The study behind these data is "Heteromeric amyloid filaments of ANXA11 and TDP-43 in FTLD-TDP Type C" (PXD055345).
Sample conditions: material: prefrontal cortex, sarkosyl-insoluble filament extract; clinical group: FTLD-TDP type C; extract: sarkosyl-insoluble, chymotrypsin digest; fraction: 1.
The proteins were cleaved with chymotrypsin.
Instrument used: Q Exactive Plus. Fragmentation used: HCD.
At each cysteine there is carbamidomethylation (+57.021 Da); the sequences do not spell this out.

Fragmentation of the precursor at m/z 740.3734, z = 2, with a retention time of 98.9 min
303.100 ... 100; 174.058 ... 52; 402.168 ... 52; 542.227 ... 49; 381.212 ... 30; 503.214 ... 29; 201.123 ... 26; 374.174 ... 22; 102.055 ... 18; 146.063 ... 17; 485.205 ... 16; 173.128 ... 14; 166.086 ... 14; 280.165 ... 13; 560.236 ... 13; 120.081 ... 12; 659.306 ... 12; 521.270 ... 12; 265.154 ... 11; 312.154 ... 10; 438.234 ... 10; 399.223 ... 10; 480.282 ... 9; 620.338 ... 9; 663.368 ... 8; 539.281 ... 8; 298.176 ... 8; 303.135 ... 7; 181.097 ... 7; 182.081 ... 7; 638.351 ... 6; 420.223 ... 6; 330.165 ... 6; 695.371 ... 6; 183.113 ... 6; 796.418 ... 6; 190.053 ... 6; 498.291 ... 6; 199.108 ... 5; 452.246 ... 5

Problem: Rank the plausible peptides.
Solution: [Acetyl]-MEVTGVSAPTVTVF [confident]

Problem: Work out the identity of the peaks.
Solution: b2 (303.10), b1 (174.06), b3 (402.17), b5-H2O (542.23), b4 (503.21), int. VT (201.12), a3 (374.17), E immonium (102.06), a1 (146.06), b4-H2O (485.21), int. VT-CO (173.13), y1 (166.09), int. PTV-H2O (280.17), b5 (560.24), F immonium (120.08), b6 (659.31), y2 (265.15), int. EVT-H2O (312.15), int. PTVT (399.22), y6 (663.37), int. PTV (298.18), int. PT-H2O (181.10), int. EVT (330.17), int. VT-H2O (183.11), int. PTVTV (498.29), int. PT (199.11)

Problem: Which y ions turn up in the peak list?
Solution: y1, y2 and y6.

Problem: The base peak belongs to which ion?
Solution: That's b2 at m/z 303.100, in other words the first 2 residues (ME), charge 1+.

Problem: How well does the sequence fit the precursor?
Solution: m/z (calc) = 740.3736; error = -0.3 ppm.